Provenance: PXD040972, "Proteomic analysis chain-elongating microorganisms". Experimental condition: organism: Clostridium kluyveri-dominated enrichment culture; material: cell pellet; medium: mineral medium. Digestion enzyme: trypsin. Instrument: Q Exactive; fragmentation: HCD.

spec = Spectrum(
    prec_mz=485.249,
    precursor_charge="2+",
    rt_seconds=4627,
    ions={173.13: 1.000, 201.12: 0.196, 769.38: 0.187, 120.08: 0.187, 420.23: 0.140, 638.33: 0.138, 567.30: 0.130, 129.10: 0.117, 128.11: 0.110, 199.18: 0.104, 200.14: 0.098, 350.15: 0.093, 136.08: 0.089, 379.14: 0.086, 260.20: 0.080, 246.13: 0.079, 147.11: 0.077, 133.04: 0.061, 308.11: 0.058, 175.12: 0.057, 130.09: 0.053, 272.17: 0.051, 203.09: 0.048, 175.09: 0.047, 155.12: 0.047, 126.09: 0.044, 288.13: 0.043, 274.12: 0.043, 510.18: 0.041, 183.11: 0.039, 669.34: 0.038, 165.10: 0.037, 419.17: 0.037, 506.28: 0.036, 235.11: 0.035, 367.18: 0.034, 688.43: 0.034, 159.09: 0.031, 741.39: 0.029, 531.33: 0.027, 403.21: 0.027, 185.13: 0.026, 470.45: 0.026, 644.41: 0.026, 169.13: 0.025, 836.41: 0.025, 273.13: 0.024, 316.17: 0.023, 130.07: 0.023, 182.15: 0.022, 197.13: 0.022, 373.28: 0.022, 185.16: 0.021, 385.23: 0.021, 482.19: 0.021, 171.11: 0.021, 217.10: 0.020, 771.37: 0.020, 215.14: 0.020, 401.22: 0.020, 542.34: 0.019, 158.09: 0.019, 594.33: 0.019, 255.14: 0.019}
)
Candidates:
- SIMAFC(cam)LK - 0.99
Modifications: carbamidomethylation on C6 | Chemical formula: C43H72N10O11S2 | Monoisotopic mass: 968.4823 Da | Matched intensity: 66% | Cleavages seen: 6 of 7 | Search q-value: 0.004 | Observed mass: 968.483 Da | Order not shown by the fragments: S1-I2
Identified fragments:
- 120.08: immonium F
- 129.10: y1-18
- 130.09: y1-17
- 133.04: immonium C(cam)
- 147.11: y1
- 173.13: a2
- 175.09: internal-MA-28
- 183.11: b2-18
- 201.12: b2
- 203.09: internal-MA
- 246.13: internal-C(cam)L-28
- 260.20: y2
- 274.12: internal-C(cam)L
- 308.11: internal-FC(cam)
- 316.17: internal-IMA
- 350.15: internal-MAF
- 379.14: internal-AFC(cam)
- 420.23: y3
- 510.18: internal-MAFC(cam)
- 567.30: y4
- 638.33: y5
- 769.38: y6